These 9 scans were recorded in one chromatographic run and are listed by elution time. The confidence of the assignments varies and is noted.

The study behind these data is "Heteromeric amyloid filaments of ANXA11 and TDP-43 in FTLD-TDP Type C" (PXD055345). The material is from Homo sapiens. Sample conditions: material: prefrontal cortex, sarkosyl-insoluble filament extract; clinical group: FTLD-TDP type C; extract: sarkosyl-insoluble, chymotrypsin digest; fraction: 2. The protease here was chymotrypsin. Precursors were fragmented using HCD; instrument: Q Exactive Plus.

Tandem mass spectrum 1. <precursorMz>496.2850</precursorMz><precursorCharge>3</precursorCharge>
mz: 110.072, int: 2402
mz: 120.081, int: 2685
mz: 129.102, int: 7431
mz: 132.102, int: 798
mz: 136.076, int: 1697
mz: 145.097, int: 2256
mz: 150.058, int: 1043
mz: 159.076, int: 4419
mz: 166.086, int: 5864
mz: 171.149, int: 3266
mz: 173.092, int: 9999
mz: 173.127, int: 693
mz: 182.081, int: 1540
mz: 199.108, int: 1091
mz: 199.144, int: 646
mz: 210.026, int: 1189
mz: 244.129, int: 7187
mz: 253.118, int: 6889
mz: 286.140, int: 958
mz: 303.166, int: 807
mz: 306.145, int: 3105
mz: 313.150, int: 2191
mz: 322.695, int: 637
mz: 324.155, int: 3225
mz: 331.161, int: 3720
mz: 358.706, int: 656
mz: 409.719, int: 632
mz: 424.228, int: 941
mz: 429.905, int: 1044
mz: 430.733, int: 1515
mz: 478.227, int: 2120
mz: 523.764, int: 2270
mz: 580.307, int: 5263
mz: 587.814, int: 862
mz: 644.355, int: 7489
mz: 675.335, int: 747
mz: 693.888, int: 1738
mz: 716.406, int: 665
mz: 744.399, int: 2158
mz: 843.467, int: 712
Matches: {"VVKLADTDRERAL isolated at M+1": 0.99}
Fragment assignments: 132.102 = y1; 171.149 = a2; 199.144 = b2; 322.695 = y5(2+); 429.905 = y11(3+); 430.733 = y7(2+); 523.764 = y9(2+); 580.307 = y10(2+); 644.355 = y11(2+); 693.888 = y12(2+)

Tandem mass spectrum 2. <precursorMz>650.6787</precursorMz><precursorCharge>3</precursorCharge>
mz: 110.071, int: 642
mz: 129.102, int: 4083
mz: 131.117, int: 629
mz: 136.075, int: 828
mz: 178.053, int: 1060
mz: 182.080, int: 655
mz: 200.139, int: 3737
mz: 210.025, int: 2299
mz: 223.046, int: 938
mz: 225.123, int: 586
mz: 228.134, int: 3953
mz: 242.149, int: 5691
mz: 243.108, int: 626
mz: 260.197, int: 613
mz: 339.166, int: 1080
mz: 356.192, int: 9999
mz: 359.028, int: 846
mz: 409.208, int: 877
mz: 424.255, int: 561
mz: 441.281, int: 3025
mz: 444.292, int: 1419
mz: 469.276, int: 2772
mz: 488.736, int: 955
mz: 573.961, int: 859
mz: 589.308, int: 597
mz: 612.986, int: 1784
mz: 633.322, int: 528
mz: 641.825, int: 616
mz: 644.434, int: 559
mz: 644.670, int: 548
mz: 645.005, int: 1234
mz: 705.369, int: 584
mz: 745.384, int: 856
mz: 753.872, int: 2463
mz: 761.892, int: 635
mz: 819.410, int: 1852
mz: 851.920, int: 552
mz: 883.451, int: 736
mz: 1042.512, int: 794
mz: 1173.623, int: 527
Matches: {"SNERHARAAVLGEN(+0.98)GRVL": 0.60}
Fragment assignments: 110.071 = Imm-H; 339.166 = b6-H2O(2+); 444.292 = y4; 488.736 = b9-NH3(2+); 644.670 = parent-H2O(3+); 645.005 = parent-NH3(3+); 745.384 = y7; 753.872 = b14(2+); 851.920 = b16-NH3(2+)

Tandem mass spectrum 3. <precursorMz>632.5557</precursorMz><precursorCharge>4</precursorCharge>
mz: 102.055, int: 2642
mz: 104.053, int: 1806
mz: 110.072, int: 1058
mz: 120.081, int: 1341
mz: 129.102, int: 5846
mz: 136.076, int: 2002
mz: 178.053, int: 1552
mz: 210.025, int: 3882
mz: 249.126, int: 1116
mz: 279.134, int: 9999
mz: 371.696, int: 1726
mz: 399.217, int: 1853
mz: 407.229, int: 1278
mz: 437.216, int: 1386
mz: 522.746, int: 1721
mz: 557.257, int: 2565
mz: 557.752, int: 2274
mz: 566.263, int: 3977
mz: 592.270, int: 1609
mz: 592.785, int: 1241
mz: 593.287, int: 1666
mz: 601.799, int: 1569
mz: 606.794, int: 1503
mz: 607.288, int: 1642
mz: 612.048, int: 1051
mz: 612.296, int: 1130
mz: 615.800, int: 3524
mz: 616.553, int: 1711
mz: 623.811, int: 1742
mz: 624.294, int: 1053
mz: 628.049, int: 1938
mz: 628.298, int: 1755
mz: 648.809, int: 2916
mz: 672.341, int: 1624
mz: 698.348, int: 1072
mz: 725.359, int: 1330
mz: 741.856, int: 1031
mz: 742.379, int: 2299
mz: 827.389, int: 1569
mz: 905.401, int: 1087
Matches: {"KNRDVEMGNSVIEENEM(+15.99)KKPY isolated at M+1": 0.90}
Fragment assignments: 102.055 = Imm-E; 104.053 = Imm-M; 136.076 = Imm-Y; 249.126 = b4-NH3(2+); 279.134 = y2; 371.696 = b6(2+); 407.229 = y3; 437.216 = b7(2+); 522.746 = b9(2+); 557.257 = b10-H2O(2+); 557.752 = b10-NH3(2+); 566.263 = b10(2+); 592.270 = y9(2+); 606.794 = b11-H2O(2+); 607.288 = b11-NH3(2+); 615.800 = b11(2+); 628.049 = parent-NH3(4+); 628.298 = parent-NH3(4+) M+1; 648.809 = y10(2+); 672.341 = b12(2+); 698.348 = y11(2+); 725.359 = b6-NH3; 741.856 = y12(2+); 742.379 = b6; 827.389 = y14(2+)

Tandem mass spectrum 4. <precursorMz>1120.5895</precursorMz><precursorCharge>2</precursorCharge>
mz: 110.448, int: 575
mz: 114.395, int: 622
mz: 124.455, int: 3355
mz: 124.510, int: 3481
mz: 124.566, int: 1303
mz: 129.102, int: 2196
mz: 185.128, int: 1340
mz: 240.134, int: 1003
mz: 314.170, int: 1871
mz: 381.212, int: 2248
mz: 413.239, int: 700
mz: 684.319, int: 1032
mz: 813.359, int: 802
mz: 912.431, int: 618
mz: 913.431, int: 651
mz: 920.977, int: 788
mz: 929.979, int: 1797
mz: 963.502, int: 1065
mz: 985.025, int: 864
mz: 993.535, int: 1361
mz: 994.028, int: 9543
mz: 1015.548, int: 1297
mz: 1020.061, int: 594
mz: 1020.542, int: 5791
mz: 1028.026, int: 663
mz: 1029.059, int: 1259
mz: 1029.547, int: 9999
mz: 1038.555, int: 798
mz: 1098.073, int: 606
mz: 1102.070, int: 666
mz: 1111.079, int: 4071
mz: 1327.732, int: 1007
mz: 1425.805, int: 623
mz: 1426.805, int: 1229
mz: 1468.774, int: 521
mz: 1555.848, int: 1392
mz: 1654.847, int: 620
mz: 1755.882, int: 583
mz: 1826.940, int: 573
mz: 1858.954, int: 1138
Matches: {"LAEVATGEKRATVVESSEKAY isolated at M+2": 0.90}
Fragment assignments: 185.128 = b2; 314.170 = b3; 381.212 = y3; 413.239 = b4; 684.319 = y6; 813.359 = y7; 912.431 = y8; 913.431 = y8 M+1; 993.535 = b19(2+); 994.028 = b19(2+) M+1; 1020.542 = b20-NH3(2+); 1038.555 = b10-NH3; 1111.079 = parent-NH3(2+); 1425.805 = b14; 1426.805 = b14 M+1

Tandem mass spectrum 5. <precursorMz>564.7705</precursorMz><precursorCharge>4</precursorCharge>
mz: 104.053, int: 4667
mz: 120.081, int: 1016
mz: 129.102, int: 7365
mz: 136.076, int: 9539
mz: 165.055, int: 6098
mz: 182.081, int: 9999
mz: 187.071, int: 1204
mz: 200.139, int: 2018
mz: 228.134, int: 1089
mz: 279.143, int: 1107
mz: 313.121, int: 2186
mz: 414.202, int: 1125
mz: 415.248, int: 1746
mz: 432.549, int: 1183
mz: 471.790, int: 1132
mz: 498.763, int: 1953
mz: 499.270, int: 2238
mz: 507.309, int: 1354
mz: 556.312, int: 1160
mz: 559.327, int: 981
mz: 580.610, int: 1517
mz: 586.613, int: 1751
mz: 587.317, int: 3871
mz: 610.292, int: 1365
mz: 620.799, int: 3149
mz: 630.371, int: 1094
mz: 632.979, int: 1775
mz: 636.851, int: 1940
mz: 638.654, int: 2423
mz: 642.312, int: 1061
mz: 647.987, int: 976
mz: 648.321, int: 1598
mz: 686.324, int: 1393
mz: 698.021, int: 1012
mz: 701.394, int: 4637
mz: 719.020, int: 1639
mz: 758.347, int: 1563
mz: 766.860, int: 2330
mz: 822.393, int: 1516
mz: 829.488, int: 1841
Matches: {"ERRDVKPDEDMSGKNIAMY isolated at M+2": 0.98}
Fragment assignments: 104.053 = Imm-M; 136.076 = Imm-Y; 182.081 = y1; 200.139 = int. NI-CO; 228.134 = int. NI; 279.143 = b4(2+); 313.121 = y2; 414.202 = b10(3+); 498.763 = b8(2+); 586.613 = b15(3+); 620.799 = b10(2+); 647.987 = b17(3+); 648.321 = b17(3+) M+1; 686.324 = b11(2+); 758.347 = b13(2+); 822.393 = b14(2+)

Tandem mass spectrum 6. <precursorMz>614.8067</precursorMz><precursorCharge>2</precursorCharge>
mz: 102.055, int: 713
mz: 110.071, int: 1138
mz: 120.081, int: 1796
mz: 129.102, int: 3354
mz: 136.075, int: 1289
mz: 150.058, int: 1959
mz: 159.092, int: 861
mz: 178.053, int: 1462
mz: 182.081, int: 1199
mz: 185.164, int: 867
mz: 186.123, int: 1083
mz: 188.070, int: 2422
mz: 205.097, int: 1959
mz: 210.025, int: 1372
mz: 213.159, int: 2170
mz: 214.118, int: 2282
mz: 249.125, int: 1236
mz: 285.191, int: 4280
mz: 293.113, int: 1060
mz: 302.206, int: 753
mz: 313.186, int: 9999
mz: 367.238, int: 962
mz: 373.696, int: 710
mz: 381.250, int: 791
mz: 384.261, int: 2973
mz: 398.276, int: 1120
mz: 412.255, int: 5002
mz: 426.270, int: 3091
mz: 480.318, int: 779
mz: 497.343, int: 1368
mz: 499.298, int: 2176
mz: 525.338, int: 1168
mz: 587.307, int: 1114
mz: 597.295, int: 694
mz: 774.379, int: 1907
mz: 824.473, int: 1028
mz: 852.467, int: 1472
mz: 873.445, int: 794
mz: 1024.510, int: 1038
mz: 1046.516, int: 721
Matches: {"GSRVVPNAAN(+0.98)GW": 0.75}
Fragment assignments: 159.092 = Imm-W; 205.097 = y1; 499.298 = b5; 824.473 = a9; 852.467 = b9; 1024.510 = b11

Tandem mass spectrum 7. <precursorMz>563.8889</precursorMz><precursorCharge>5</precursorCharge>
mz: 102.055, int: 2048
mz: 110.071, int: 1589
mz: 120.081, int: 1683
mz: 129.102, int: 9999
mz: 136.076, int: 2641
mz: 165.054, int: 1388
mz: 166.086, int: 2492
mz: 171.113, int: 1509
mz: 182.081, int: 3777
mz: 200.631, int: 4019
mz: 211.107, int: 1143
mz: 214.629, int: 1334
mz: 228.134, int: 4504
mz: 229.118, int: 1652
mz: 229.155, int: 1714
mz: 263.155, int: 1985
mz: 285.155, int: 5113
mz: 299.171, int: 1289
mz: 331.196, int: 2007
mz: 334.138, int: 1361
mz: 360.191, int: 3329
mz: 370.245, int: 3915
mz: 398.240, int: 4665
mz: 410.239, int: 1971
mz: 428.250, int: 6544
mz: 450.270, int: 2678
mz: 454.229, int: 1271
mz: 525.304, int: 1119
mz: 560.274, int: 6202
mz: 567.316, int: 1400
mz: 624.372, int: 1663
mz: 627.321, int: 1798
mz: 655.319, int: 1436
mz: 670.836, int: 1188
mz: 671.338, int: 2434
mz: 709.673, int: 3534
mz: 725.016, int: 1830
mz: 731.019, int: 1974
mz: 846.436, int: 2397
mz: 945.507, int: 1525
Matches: {"KTTPPVEVLHENESGGSEIKDIGSKY isolated at M+1": 0.90}
Fragment assignments: 102.055 = Imm-E; 110.071 = Imm-H; 136.076 = Imm-Y; 182.081 = y1; 214.629 = b4(2+); 263.155 = b5(2+); 331.196 = b3; 410.239 = b4-H2O; 428.250 = b4; 454.229 = y4; 525.304 = b5; 560.274 = parent-NH3(5+); 567.316 = y5; 624.372 = b6; 627.321 = y12(2+); 670.836 = y13(2+); 671.338 = y13(2+) M+1; 731.019 = y20(3+)

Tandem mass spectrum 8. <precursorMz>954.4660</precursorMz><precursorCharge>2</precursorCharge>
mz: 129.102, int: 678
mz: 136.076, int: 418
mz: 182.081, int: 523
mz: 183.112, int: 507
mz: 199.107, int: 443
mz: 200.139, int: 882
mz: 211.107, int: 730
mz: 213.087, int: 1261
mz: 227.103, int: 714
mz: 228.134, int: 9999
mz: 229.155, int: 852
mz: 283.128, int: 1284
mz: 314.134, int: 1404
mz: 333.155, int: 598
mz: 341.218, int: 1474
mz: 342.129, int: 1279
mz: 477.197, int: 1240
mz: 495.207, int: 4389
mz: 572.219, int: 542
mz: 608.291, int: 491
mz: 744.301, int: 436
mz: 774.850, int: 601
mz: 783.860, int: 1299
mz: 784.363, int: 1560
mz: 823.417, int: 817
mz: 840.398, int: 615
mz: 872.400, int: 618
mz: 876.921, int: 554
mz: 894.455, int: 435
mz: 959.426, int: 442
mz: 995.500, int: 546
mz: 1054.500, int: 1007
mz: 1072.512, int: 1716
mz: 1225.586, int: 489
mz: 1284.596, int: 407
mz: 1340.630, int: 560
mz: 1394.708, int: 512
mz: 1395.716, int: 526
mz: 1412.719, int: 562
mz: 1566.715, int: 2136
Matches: {"INLPEDTETAKSLPDTY isolated at M+1": 0.99}
Fragment assignments: 136.076 = Imm-Y; 182.081 = y1; 199.107 = int. PE-CO; 200.139 = a2; 211.107 = b2-NH3; 213.087 = int. PD; 227.103 = int. PE; 228.134 = b2; 283.128 = y2; 314.134 = int. PDT; 341.218 = b3; 342.129 = int. PED; 477.197 = y4-H2O; 495.207 = y4; 572.219 = int. PEDTE; 608.291 = y5; 774.850 = y14-H2O(2+); 783.860 = y14(2+); 784.363 = y14(2+) M+1; 823.417 = y7; 840.398 = y15(2+); 894.455 = y8; 995.500 = y9; 1225.586 = y11; 1340.630 = y12; 1394.708 = b13-H2O; 1395.716 = b13-H2O M+1; 1412.719 = b13; 1566.715 = y14

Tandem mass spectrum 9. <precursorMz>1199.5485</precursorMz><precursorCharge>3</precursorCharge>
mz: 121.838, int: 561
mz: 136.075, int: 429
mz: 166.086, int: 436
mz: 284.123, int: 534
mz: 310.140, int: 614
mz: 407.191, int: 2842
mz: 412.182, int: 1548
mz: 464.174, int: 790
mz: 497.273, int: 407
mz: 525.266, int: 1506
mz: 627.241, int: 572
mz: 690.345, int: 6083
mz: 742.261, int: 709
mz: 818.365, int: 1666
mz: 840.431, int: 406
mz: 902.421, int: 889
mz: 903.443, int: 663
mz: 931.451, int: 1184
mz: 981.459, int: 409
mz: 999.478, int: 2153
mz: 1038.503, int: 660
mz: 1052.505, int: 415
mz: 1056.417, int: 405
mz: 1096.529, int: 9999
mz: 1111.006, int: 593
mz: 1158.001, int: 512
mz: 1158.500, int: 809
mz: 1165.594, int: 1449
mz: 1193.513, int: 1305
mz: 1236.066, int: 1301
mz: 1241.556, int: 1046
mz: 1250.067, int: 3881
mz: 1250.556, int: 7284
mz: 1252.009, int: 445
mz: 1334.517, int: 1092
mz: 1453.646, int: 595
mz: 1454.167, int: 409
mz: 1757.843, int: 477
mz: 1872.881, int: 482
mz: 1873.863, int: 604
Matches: {"YDANYDGKEYDPVEARQGQDAIPPPDPGEQIF isolated at M+2": 0.90}
Fragment assignments: 136.075 = Imm-Y; 166.086 = y1; 284.123 = int. PGE; 310.140 = int. PPD; 407.191 = int. PPPD; 412.182 = int. PGEQ; 464.174 = b4; 525.266 = int. PGEQI; 627.241 = b5; 690.345 = y6; 742.261 = b6; 902.421 = y8; 981.459 = y9-H2O; 999.478 = y9; 1056.417 = b9; 1096.529 = y10; 1158.001 = b20(2+); 1158.500 = b20(2+) M+1; 1193.513 = b21(2+); 1241.556 = b22-NH3(2+); 1250.067 = b22(2+); 1334.517 = b11